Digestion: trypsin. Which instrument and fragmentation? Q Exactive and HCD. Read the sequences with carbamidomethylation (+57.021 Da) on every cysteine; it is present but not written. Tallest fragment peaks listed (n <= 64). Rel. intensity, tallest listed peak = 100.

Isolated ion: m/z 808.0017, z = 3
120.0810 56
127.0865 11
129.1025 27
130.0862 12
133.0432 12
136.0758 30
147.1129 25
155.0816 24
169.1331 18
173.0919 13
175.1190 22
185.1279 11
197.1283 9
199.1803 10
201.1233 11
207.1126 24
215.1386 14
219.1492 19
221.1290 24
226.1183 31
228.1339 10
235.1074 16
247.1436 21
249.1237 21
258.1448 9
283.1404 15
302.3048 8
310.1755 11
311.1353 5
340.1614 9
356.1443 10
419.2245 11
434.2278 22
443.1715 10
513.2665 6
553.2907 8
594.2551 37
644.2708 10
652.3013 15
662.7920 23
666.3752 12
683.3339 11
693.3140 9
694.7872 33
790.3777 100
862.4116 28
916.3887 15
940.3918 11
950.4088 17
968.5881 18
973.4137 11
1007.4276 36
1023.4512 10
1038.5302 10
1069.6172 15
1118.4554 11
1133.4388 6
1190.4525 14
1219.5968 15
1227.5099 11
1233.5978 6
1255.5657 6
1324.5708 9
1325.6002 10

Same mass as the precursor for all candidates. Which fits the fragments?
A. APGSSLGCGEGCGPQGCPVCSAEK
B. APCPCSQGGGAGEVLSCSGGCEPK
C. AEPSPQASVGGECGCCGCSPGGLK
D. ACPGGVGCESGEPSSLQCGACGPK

Option A. Totals of matched b and y ions: 12 for A, 1 for B, 1 for C and 2 for D.

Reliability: 0.99
Annotated peaks:
  129.1025 y1-H2O
  130.0862 y1-NH3
  133.0432 immonium C(cam)
  147.1129 y1
  226.1183 b3
  258.1448 y2-H2O
  283.1404 int(GPQ)
  340.1614 int(GPQG)
  434.2278 y4
  443.1715 int(CGPQ)
  513.2665 b6
  594.2551 y5
  644.2708 int(PVCSAE)
  790.3777 y7
  916.3887 b10
  950.4088 y8
  973.4137 b11
  1007.4276 y9
  1118.4554 y10-NH3
  1133.4388 b12
  1190.4525 b13